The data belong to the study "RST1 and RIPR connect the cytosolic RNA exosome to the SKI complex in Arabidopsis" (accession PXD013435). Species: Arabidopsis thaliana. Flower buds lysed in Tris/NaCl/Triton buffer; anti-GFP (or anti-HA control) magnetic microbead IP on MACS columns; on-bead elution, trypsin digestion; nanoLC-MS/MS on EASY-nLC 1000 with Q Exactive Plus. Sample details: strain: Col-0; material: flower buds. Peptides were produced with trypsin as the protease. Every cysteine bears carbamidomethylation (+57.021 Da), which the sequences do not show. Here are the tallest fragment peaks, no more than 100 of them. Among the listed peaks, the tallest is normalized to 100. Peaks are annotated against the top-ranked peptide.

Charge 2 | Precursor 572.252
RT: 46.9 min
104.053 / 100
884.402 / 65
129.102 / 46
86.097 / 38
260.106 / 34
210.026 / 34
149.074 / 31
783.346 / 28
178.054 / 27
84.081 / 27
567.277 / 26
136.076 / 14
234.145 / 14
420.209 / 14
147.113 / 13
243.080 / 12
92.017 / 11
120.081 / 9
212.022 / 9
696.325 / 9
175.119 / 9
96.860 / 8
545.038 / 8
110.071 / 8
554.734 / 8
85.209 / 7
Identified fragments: y1 = 147.113; y2 = 234.145; y4 = 420.209; y5 = 567.277; y6 = 696.325; y7 = 783.346; y8 = 884.402; b2 = 260.106; y1-18 = 129.102; b2-17 = 243.080; imm K-17 = 84.081; imm M = 104.053; imm F = 120.081
Interpretation: MQTSEFGESK
Assignment confidence: very high, 99%
Theoretical neutral mass: 1142.4914 Da
Explained intensity: 65%
Cleavages seen: 7 of 9
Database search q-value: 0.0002
Neutral mass: 1142.489 Da
Order not shown by the fragments: M1-Q2, G7-E8